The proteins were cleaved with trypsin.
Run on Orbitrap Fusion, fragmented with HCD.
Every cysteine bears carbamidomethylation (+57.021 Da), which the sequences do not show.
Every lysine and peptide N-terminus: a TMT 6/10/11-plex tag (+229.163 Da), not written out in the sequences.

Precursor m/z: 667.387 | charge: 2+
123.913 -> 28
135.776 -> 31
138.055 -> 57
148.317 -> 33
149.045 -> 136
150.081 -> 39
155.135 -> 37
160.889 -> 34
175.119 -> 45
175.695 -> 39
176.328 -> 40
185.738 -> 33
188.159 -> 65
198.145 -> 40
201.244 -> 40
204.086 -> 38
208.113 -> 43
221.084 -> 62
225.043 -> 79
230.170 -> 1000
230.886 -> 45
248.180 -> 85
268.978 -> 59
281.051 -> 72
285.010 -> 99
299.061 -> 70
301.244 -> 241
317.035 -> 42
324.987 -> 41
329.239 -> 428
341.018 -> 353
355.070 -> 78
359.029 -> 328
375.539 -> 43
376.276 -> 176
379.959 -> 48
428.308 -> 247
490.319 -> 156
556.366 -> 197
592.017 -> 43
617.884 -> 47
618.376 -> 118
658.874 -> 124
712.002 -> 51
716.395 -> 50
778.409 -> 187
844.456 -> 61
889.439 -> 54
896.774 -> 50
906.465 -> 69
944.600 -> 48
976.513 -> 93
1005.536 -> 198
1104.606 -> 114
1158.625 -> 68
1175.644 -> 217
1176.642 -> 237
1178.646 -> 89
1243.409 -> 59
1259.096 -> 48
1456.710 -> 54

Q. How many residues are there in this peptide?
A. Its length is 7 residues.

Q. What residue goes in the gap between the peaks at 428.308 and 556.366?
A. The gap equals 128.058 and corresponds to glutamine (Q), which has a residue mass of 128.059.

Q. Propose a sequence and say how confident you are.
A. VVQCQNK
Reliability: high

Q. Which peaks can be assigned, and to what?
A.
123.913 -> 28 ?
135.776 -> 31 ?
138.055 -> 57 ?
148.317 -> 33 ?
149.045 -> 136 ?
150.081 -> 39 ?
155.135 -> 37 ?
160.889 -> 34 ?
175.119 -> 45 ?
175.695 -> 39 ?
176.328 -> 40 ?
185.738 -> 33 ?
188.159 -> 65 ?
198.145 -> 40 ?
201.244 -> 40 ?
204.086 -> 38 ?
208.113 -> 43 ?
221.084 -> 62 ?
225.043 -> 79 ?
230.170 -> 1000 whole tag
230.886 -> 45 ?
248.180 -> 85 ?
268.978 -> 59 ?
281.051 -> 72 ?
285.010 -> 99 ?
299.061 -> 70 ?
301.244 -> 241 a1
317.035 -> 42 ?
324.987 -> 41 ?
329.239 -> 428 b1
341.018 -> 353 ?
355.070 -> 78 ?
359.029 -> 328 ?
375.539 -> 43 ?
376.276 -> 176 y1
379.959 -> 48 ?
428.308 -> 247 b2
490.319 -> 156 y2
556.366 -> 197 b3
592.017 -> 43 ?
617.884 -> 47 ?
618.376 -> 118 y3
658.874 -> 124 parent-NH3++
712.002 -> 51 ?
716.395 -> 50 b4
778.409 -> 187 y4
844.456 -> 61 b5
889.439 -> 54 y5-NH3
896.774 -> 50 ?
906.465 -> 69 y5
944.600 -> 48 ?
976.513 -> 93 ?
1005.536 -> 198 y6
1104.606 -> 114 ?
1158.625 -> 68 ?
1175.644 -> 217 ?
1176.642 -> 237 ?
1178.646 -> 89 ?
1243.409 -> 59 ?
1259.096 -> 48 ?
1456.710 -> 54 ?

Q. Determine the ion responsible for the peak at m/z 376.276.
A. The peak at m/z 376.276 is y1: the last residue (K), charge 1+.

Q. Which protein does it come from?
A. Store-operated calcium entry-associated regulatory factor (Saraf, Q6AYN2), residues 81 to 87.

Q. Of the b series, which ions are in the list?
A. b1, b2, b3, b4 and b5.